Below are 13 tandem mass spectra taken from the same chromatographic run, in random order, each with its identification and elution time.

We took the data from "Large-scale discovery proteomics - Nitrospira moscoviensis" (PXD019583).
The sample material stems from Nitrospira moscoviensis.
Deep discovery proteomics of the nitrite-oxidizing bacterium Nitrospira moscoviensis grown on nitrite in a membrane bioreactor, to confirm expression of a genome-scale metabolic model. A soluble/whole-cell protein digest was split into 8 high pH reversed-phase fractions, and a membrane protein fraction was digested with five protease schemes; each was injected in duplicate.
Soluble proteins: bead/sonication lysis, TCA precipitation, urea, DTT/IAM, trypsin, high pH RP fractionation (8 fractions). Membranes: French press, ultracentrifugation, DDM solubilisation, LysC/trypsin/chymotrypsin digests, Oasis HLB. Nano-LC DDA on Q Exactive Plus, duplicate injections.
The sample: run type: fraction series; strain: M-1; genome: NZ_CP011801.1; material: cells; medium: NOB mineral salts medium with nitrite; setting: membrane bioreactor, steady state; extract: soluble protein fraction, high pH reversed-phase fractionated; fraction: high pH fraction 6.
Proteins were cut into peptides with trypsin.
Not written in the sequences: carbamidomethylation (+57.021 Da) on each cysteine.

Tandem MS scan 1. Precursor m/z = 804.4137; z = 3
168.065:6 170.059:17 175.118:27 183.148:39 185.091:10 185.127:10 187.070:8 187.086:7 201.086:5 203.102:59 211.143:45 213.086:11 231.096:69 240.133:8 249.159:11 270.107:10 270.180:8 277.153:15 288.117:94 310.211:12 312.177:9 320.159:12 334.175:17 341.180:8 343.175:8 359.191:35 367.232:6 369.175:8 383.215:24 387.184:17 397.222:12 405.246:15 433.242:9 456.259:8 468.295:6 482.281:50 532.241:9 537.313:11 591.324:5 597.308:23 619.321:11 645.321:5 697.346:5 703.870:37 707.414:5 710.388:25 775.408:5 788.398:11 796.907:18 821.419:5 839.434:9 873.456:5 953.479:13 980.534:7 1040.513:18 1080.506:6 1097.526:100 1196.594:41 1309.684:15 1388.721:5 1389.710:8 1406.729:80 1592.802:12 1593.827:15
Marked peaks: 175.118 [y(1)], 312.177 [y(2)], 383.215 [y(3)], 482.281 [y(4)], 597.308 [y(5)], 710.388 [y(6)], 839.434 [y(7)], 953.479 [y(8)], 1040.513 [y(9)], 1097.526 [y(10)], 1196.594 [y(11)], 1309.684 [y(12)], 1406.729 [y(13)], 703.870 [y(13)++], 1592.802 [y(14)], 796.907 [y(14)++], 231.096 [b(2)], 288.117 [b(3)], 387.184 [b(4)], 821.419 [y(7)-H2O], 1080.506 [y(10)-NH3], 1388.721 [y(13)-H2O], 1389.710 [y(13)-NH3], 788.398 [y(14)-NH3++], 213.086 [b(2)-H2O], 270.107 [b(3)-H2O], 369.175 [b(4)-H2O], 532.241 [b(5)-H2O], 645.321 [b(6)-H2O], 203.102 [a(2)], 359.191 [a(4)], 183.148 [int PL-CO], 187.070 [int EG], 211.143 [int PL], 249.159 [int YL-CO], 270.180 [int LGV], 277.153 [int YL], 310.211 [int PLV], 320.159 [int GVY], 334.175 [int YLG], 343.175 [int GVW], 367.232 [int PLVG], 397.222 [int WPL], 433.242 [int GVYL], 456.259 [int LGVW]
Top hit: TEGVYLGVWPLVGSNEIDVAHR
Match probability: 0.99
Retention time: 91.9 min

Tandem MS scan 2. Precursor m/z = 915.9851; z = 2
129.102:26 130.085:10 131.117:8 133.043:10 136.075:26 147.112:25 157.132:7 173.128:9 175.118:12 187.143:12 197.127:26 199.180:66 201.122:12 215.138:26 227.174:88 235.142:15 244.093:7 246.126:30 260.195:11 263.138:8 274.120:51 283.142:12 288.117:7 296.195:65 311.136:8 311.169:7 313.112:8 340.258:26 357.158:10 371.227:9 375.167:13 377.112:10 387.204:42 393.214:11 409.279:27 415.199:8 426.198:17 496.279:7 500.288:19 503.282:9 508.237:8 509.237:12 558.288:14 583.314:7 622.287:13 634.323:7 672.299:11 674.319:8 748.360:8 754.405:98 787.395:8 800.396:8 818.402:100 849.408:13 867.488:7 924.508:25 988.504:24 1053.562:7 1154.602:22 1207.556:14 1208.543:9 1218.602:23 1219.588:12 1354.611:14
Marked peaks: 147.112 [y(1)], 393.214 [y(3)], 508.237 [y(4)], 622.287 [y(5)], 818.402 [y(7)], 988.504 [y(9)], 1218.602 [y(11)], 227.174 [b(2)], 340.258 [b(3)], 500.288 [b(4)], 129.102 [y(1)-H2O], 130.085 [y(1)-NH3], 558.288 [y(5)-CH4SO], 754.405 [y(7)-CH4SO], 800.396 [y(7)-H2O], 867.488 [y(8)-CH4SO], 924.508 [y(9)-CH4SO], 1154.602 [y(11)-CH4SO], 199.180 [a(2)], 288.117 [int TEG], 311.169 [int PVN], 357.158 [int CIT-H2O], 375.167 [int CIT], 377.112 [int NDM[Oxidation]], 387.204 [int IIC], 426.198 [int PVND], 672.299 [int PVNDM[Oxidation]V], 133.043 [imm(C(cam))]
Top hit: LIICITEGIPVNDM[Oxidation]VK
Match probability: 0.99
Retention time: 79.7 min

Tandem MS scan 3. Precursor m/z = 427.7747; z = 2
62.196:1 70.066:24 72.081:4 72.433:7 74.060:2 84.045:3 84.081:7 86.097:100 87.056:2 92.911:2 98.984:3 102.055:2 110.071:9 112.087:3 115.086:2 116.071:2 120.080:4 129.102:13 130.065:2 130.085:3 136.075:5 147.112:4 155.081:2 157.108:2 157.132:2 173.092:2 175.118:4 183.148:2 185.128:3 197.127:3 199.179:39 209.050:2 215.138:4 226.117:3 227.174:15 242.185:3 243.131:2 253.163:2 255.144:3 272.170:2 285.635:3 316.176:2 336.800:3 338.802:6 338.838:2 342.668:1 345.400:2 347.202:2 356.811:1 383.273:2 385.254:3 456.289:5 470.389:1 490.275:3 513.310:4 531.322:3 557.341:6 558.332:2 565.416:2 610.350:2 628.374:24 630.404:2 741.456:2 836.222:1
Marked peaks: 116.071 [y(1)], 272.170 [y(2)], 385.254 [y(3)], 456.289 [y(4)], 557.341 [y(5)], 628.374 [y(6)], 741.456 [y(7)], 227.174 [b(2)], 255.144 [y(2)-NH3], 199.179 [a(2)], 155.081 [int AT-H2O], 157.132 [int LA-CO], 173.092 [int AT], 185.128 [int LA], 70.066 [imm(P)], 74.060 [imm(T)], 86.097 [imm(L/I)], 112.087 [imm(R-NH3)]
Top hit: LLATAIRP
Match probability: 0.99
Retention time: 38.0 min

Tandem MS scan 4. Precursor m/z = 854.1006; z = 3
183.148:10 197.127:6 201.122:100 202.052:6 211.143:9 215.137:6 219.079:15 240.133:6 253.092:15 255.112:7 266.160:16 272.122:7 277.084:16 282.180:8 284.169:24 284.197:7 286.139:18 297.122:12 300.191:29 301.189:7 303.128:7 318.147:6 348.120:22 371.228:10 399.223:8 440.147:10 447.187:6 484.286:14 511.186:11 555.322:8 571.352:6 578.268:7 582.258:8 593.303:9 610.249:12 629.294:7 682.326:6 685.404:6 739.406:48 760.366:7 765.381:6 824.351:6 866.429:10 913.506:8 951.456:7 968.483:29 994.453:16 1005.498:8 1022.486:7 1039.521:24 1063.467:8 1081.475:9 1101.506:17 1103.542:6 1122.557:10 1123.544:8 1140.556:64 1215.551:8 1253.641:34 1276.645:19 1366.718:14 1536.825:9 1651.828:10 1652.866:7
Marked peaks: 284.169 [y(2)], 484.286 [y(4)], 555.322 [y(5)], 739.406 [y(7)], 968.483 [y(9)], 1039.521 [y(10)], 1140.556 [y(11)], 1253.641 [y(12)], 1366.718 [y(13)], 1536.825 [y(15)], 201.122 [b(2)], 300.191 [b(3)], 371.228 [b(4)], 1081.475 [b(10)], 266.160 [y(2)-H2O], 951.456 [y(9)-NH3], 1022.486 [y(10)-NH3], 1122.557 [y(11)-H2O], 1123.544 [y(11)-NH3], 282.180 [b(3)-H2O], 629.294 [b(6)-H2O], 1063.467 [b(10)-H2O], 197.127 [int LT-H2O], 215.137 [int LT], 219.079 [int AM[Oxidation]], 272.122 [int VDG], 277.084 [int M[Oxidation]E], 284.197 [int IVA], 286.139 [int DGL], 318.147 [int VAM[Oxidation]], 348.120 [int AM[Oxidation]E], 399.223 [int DGLL], 440.147 [int M[Oxidation]EY], 447.187 [int VAM[Oxidation]E], 511.186 [int AM[Oxidation]EY], 593.303 [int PSASLH]
Top hit: SIVAM[Oxidation]EYVDGLLLTADNPSASLHK
Match probability: 0.99
Retention time: 90.8 min

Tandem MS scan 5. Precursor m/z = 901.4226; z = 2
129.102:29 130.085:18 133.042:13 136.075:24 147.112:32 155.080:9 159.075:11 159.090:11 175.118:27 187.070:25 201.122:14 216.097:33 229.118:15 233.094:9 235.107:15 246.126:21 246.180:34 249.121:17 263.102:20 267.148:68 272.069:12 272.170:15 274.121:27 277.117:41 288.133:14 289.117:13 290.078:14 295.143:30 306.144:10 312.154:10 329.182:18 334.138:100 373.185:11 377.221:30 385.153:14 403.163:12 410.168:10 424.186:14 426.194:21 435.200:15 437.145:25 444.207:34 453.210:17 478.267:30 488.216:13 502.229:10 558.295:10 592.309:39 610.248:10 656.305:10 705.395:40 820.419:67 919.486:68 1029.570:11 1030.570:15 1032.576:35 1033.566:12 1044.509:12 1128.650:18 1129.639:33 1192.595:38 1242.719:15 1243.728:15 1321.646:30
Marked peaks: 147.112 [y(1)], 246.180 [y(2)], 377.221 [y(3)], 478.267 [y(4)], 592.309 [y(5)], 705.395 [y(6)], 820.419 [y(7)], 919.486 [y(8)], 1032.576 [y(9)], 1192.595 [y(10)], 1321.646 [y(11)], 187.070 [b(2)], 334.138 [b(3)], 610.248 [b(5)], 129.102 [y(1)-H2O], 130.085 [y(1)-NH3], 159.075 [a(2)], 306.144 [a(3)], 201.122 [int DL-CO], 216.097 [int NT], 229.118 [int DL], 233.094 [int TM], 235.107 [int DF-CO], 246.126 [int CL-CO], 249.121 [int FE-CO], 263.102 [int DF], 267.148 [int FF-CO], 272.069 [int EC-H2O], 274.121 [int CL], 277.117 [int FE], 290.078 [int EC], 295.143 [int FF], 329.182 [int LNT], 385.153 [int ECL-H2O], 403.163 [int ECL], 410.168 [int DFF], 424.186 [int FFE], 437.145 [int FEC], 444.207 [int DLNT], 488.216 [int CLVD], 502.229 [int ECLV], 133.042 [imm(C(cam))]
Top hit: ADFFECLVDLNTMVK
Match probability: 0.99
Retention time: 102.8 min

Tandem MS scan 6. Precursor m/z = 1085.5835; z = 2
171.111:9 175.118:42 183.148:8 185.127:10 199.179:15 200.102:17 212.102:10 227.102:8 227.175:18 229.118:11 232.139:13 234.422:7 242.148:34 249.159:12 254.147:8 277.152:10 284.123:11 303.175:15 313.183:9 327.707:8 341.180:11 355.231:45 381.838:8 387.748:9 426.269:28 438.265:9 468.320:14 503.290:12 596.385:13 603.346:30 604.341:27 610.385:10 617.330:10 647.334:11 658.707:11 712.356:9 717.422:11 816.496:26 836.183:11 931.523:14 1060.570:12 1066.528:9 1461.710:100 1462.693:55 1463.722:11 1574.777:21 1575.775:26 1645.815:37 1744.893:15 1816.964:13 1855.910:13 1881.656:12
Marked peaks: 175.118 [y(1)], 232.139 [y(2)], 303.175 [y(3)], 503.290 [y(5)], 604.341 [y(6)], 717.422 [y(7)], 816.496 [y(8)], 931.523 [y(9)], 1060.570 [y(10)], 1461.710 [y(14)], 1574.777 [y(15)], 1645.815 [y(16)], 1744.893 [y(17)], 227.175 [b(2)], 355.231 [b(3)], 426.269 [b(4)], 199.179 [a(2)], 171.111 [int AV], 185.127 [int AL], 200.102 [int QA], 242.148 [int LQ], 313.183 [int LQA], 1575.775 [y(15) isotope]
Top hit: LLQAVALGNTEEDVLTSIAGR
Match probability: 0.99
Retention time: 97.5 min

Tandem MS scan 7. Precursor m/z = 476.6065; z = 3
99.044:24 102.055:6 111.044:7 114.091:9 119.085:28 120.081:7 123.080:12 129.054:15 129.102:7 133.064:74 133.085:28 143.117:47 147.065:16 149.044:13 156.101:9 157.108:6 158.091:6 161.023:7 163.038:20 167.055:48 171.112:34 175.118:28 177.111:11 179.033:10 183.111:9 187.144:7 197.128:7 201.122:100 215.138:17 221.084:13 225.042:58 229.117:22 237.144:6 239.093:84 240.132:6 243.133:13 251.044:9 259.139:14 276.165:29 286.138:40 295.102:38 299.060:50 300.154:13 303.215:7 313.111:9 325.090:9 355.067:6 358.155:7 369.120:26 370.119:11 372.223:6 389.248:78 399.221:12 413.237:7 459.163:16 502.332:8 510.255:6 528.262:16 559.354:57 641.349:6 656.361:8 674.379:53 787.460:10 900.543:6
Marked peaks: 175.118 [y(1)], 276.165 [y(2)], 389.248 [y(3)], 502.332 [y(4)], 559.354 [y(5)], 674.379 [y(6)], 787.460 [y(7)], 900.543 [y(8)], 229.117 [b(2)], 286.138 [b(3)], 399.221 [b(4)], 528.262 [b(5)], 641.349 [b(6)], 157.108 [y(1)-H2O], 158.091 [y(1)-NH3], 259.139 [y(2)-NH3], 372.223 [y(3)-NH3], 510.255 [b(5)-H2O], 201.122 [a(2)], 300.154 [int GIE], 413.237 [int LGIE], 102.055 [imm(E)]
Top hit: DLGIELLDGLLTR
Match probability: 0.99
Retention time: 104.6 min

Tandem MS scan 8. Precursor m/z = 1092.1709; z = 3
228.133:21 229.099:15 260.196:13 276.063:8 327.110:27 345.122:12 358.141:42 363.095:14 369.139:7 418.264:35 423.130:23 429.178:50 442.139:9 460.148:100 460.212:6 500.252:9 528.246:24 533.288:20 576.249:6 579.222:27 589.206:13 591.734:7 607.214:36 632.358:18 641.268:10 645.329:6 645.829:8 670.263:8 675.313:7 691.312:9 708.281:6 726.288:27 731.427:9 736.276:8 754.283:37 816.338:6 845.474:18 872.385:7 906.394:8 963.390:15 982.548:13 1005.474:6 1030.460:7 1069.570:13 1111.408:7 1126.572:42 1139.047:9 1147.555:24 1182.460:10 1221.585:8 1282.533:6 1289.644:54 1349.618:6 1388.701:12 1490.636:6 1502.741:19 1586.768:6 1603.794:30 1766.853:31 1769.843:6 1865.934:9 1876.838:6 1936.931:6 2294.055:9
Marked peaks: 260.196 [y(2)], 418.264 [y(4)], 533.288 [y(5)], 632.358 [y(6)], 731.427 [y(7)], 845.474 [y(8)], 982.548 [y(9)], 1069.570 [y(10)], 1126.572 [y(11)], 1289.644 [y(12)], 645.329 [y(12)++], 1388.701 [y(13)], 1502.741 [y(14)], 1603.794 [y(15)], 1766.853 [y(16)], 1865.934 [y(17)], 1147.555 [y(21)++], 228.133 [b(2)], 1586.768 [y(15)-NH3], 1139.047 [y(21)-NH3++], 670.263 [b(6)-NH3], 816.338 [b(7)-H2O], 963.390 [b(8)-H2O], 1490.636 [b(13)-H2O], 229.099 [int PM], 276.063 [int CD], 327.110 [int PSC-H2O], 345.122 [int PSC], 358.141 [int PME], 363.095 [int SCD], 423.130 [int CDF], 429.178 [int PMEA], 460.148 [int PSCD], 528.246 [int PMEAV], 607.214 [int PSCDF], 691.312 [int PMEAVY], 754.283 [int PSCDFF], 645.829 [y(12)++ isotope]
Top hit: QVPSCDFFPMEAVYTNVYGSHNVVDSAIK
Match probability: 0.99
Retention time: 97.9 min

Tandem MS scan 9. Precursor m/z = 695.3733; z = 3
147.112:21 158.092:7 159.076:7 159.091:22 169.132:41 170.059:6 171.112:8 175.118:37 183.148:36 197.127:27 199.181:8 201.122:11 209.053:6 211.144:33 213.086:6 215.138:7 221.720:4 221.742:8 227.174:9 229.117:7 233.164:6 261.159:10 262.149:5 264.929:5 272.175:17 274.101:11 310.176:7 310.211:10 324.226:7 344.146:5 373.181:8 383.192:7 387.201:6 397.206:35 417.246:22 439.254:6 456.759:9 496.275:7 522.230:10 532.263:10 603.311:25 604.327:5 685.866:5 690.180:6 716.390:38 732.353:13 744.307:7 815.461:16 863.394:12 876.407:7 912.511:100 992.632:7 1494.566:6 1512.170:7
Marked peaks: 175.118 [y(1)], 417.246 [y(3)], 716.390 [y(6)], 815.461 [y(7)], 912.511 [y(8)], 456.759 [y(8)++], 261.159 [b(2)], 603.311 [b(5)], 732.353 [b(6)], 863.394 [b(7)], 158.092 [y(1)-NH3], 233.164 [a(2)], 310.211 [int PLV], 344.146 [int DVE], 496.275 [int PVLAD]
Top hit: LFQDVEMPLVPVLADIER
Match probability: 0.99
Retention time: 103.4 min

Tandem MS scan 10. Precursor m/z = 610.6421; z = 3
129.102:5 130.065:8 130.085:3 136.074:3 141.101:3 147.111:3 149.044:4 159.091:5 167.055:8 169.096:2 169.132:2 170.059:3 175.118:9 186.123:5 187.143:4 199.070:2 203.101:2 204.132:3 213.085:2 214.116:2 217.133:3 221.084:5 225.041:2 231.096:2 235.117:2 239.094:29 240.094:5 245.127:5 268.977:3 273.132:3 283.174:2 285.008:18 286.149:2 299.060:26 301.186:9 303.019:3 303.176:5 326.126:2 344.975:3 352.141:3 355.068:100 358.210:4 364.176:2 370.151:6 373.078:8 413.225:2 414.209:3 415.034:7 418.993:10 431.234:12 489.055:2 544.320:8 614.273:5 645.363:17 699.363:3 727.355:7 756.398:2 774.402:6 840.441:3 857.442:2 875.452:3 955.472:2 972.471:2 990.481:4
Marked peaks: 175.118 [y(1)], 303.176 [y(2)], 431.234 [y(3)], 544.320 [y(4)], 645.363 [y(5)], 774.402 [y(6)], 875.452 [y(7)], 990.481 [y(8)], 370.151 [b(3)], 614.273 [b(5)], 727.355 [b(6)], 840.441 [b(7)], 955.472 [b(8)], 286.149 [y(2)-NH3], 413.225 [y(3)-H2O], 414.209 [y(3)-NH3], 756.398 [y(6)-H2O], 857.442 [y(7)-H2O], 972.471 [y(8)-H2O], 352.141 [b(3)-H2O], 699.363 [a(6)], 358.210 [int PFL]
Top hit: MTHPFLIDTETLQQR
Match probability: 0.99
Retention time: 60.7 min

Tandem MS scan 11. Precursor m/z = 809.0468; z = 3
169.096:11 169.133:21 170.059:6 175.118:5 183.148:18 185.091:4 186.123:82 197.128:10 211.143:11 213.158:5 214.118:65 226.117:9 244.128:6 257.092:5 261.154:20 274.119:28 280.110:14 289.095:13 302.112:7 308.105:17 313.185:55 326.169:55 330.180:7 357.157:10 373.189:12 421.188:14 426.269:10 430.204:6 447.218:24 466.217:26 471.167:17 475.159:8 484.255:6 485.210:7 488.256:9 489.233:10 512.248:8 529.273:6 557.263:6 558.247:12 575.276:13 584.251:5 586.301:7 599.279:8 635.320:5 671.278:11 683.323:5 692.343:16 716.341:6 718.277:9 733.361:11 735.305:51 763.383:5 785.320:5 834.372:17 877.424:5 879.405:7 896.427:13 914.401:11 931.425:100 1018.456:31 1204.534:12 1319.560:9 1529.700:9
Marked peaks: 261.154 [y(2)], 447.218 [y(4)], 575.276 [y(5)], 735.305 [y(6)], 834.372 [y(7)], 931.425 [y(8)], 466.217 [y(8)++], 1018.456 [y(9)], 1204.534 [y(10)], 1319.560 [y(11)], 1529.700 [y(13)], 214.118 [b(2)], 313.185 [b(3)], 426.269 [b(4)], 586.301 [b(5)], 733.361 [b(6)], 896.427 [b(7)], 244.128 [y(2)-NH3], 557.263 [y(5)-H2O], 558.247 [y(5)-NH3], 718.277 [y(6)-NH3], 914.401 [y(8)-NH3], 716.341 [b(6)-NH3], 879.405 [b(7)-NH3], 186.123 [a(2)], 169.133 [int PV-CO], 183.148 [int PL-CO], 185.091 [int SP], 197.128 [int PV], 211.143 [int PL], 213.158 [int VL], 274.119 [int LC], 280.110 [int CF-CO], 289.095 [int CQ], 302.112 [int DW], 308.105 [int CF], 326.169 [int PLD], 357.157 [int PVC], 373.189 [int VLC], 421.188 [int LCF], 471.167 [int CFY], 475.159 [int CQGE], 489.233 [int YPLD], 512.248 [int PLDW], 584.251 [int LCFY], 599.279 [int PLDWS], 671.278 [int PVCQGE]
Top hit: NVVLCFYPLDWSPVCQGENK
Match probability: 0.99
Retention time: 101.2 min

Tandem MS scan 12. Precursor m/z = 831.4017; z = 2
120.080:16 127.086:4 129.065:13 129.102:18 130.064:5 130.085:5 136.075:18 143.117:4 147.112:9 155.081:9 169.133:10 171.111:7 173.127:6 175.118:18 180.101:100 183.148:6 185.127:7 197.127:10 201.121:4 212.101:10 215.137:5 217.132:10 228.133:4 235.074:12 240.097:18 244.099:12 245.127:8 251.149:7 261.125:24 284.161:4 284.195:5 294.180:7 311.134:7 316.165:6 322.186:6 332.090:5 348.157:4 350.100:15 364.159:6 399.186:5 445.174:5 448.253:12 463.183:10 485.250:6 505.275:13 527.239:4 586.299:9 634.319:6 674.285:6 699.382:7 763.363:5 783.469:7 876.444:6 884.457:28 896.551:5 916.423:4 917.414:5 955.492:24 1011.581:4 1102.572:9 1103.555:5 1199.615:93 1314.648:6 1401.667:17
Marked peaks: 175.118 [y(1)], 322.186 [y(2)], 485.250 [y(3)], 586.299 [y(4)], 699.382 [y(5)], 884.457 [y(7)], 955.492 [y(8)], 1102.572 [y(9)], 1199.615 [y(10)], 1314.648 [y(11)], 1401.667 [y(12)], 261.125 [b(2)], 348.157 [b(3)], 463.183 [b(4)], 197.127 [b(2)-CH4SO], 284.161 [b(3)-CH4SO], 399.186 [b(4)-CH4SO], 445.174 [b(4)-H2O], 129.065 [int AG], 215.137 [int LT], 217.132 [int PF-CO], 235.074 [int M[Oxidation]S], 245.127 [int PF], 316.165 [int PFA], 332.090 [int M[Oxidation]SD-H2O], 350.100 [int M[Oxidation]SD], 120.080 [imm(F)], 136.075 [imm(Y)]
Top hit: IM[Oxidation]SDPFAGQLTYFR
Match probability: 0.99
Retention time: 80.8 min

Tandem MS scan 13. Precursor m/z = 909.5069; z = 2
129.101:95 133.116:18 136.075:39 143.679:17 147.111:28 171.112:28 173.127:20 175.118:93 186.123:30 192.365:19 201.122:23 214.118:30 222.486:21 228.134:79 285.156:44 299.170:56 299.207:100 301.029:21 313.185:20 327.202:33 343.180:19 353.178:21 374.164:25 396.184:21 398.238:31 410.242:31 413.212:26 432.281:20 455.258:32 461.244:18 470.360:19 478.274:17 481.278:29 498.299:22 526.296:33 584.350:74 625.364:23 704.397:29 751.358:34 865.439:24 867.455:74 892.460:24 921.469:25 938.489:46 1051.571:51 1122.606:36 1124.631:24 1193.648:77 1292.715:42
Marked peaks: 147.111 [y(1)], 432.281 [y(4)], 704.397 [y(7)], 867.455 [y(8)], 938.489 [y(9)], 1051.571 [y(10)], 1122.606 [y(11)], 1193.648 [y(12)], 1292.715 [y(13)], 171.112 [b(2)], 228.134 [b(3)], 327.202 [b(4)], 455.258 [b(5)], 526.296 [b(6)], 625.364 [b(7)], 129.101 [y(1)-H2O], 201.122 [y(2)-NH3], 921.469 [y(9)-NH3], 299.207 [a(4)], 498.299 [a(6)], 214.118 [int GGV], 285.156 [int GVQ], 299.170 [int VQA], 313.185 [int AVAA], 374.164 [int GTNT], 398.238 [int VQAV], 136.075 [imm(Y)]
Top hit: LGGVQAVAALAYGTNTIAK
Match probability: 0.99
Retention time: 79.4 min